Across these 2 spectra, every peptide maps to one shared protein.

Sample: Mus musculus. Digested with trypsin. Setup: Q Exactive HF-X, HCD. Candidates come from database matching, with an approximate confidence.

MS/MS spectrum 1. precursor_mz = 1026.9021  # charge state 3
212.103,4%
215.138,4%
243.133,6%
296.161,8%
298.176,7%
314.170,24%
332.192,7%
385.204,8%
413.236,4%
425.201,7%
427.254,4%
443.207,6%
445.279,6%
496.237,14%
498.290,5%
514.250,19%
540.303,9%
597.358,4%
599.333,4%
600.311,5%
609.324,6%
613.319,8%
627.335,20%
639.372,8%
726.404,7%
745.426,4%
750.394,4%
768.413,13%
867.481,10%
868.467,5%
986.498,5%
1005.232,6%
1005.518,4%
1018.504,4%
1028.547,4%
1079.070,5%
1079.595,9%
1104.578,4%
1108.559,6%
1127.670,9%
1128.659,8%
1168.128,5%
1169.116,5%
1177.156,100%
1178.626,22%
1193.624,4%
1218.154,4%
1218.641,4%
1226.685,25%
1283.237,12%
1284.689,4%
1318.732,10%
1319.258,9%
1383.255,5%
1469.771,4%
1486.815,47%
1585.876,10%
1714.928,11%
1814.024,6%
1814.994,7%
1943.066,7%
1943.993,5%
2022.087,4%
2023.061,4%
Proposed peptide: EALEALVPVTIEVEVPFDLHRYIIGQK, 99%
Peaks accounted for:
- 215.138: int. TI
- 243.133: int. LE
- 296.161: b3-H2O
- 298.176: int. PVT
- 314.170: b3
- 332.192: y3
- 425.201: b4-H2O
- 427.254: int. LEAL
- 443.207: b4
- 445.279: y4
- 496.237: b5-H2O
- 514.250: b5
- 540.303: int. PVTIE
- 609.324: b6-H2O
- 627.335: b6
- 639.372: int. PVTIEV
- 726.404: b7
- 1028.547: y17++
- 1079.070: y18++
- 1127.670: y9
- 1168.128: y20-H2O++
- 1177.156: y20++
- 1218.154: y21-NH3++
- 1226.685: y21++
- 1283.237: y22++
- 1318.732: y23++
- 1383.255: y24++
- 1469.771: y12-NH3
- 1486.815: y12
- 1585.876: y13
- 1714.928: y14
- 1814.024: y15
- 1943.066: y16

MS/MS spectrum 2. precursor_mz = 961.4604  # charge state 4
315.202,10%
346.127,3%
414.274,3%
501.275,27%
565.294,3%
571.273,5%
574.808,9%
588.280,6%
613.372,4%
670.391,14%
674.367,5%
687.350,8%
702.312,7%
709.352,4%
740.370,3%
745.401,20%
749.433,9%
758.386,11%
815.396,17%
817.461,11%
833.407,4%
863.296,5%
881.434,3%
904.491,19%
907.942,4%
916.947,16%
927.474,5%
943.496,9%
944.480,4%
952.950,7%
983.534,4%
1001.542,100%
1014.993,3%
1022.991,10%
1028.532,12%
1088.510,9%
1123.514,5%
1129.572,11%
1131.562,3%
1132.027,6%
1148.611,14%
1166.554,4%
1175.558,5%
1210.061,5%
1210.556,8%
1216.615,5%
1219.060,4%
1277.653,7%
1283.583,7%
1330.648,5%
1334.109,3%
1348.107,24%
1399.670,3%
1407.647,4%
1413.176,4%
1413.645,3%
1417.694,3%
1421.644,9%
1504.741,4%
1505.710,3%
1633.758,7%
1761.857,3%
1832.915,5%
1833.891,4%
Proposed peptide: GFVVRDAPWTSNSSEKAPDMSSSEEFPSFGAQVAPK, 90%
Peaks accounted for:
- 315.202: y3
- 346.127: int. SEE
- 414.274: y4
- 501.275: y10++
- 565.294: b10++
- 574.808: y11++
- 588.280: int. PSFGAQ
- 613.372: y6
- 670.391: y7
- 674.367: b6
- 709.352: b13++
- 745.401: b7
- 817.461: y8
- 881.434: b16++
- 904.491: y9
- 907.942: b17-H2O++
- 916.947: b17++
- 983.534: y10-H2O
- 1001.542: y10
- 1022.991: b19++
- 1028.532: b9
- 1088.510: b20++
- 1123.514: b21-NH3++
- 1129.572: b10
- 1132.027: b21++
- 1148.611: y11
- 1166.554: b22-H2O++
- 1175.558: b22++
- 1210.061: b23-H2O++
- 1210.556: b23-NH3++
- 1216.615: b11
- 1219.060: b23++
- 1277.653: y12
- 1283.583: b24++
- 1330.648: b12
- 1348.107: b25++
- 1399.670: b13-H2O
- 1417.694: b13
- 1421.644: b26++
- 1504.741: b14
- 1633.758: b15
- 1761.857: b16
- 1832.915: b17

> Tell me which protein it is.
Vigilin (Hdlbp, Q8VDJ3).

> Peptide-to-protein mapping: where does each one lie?
EALEALVPVTIEVEVPFDLHRYIIGQK (965-991), GFVVRDAPWTSNSSEKAPDMSSSEEFPSFGAQVAPK (1225-1260).

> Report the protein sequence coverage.
63 of 1268 residues; coverage 5%.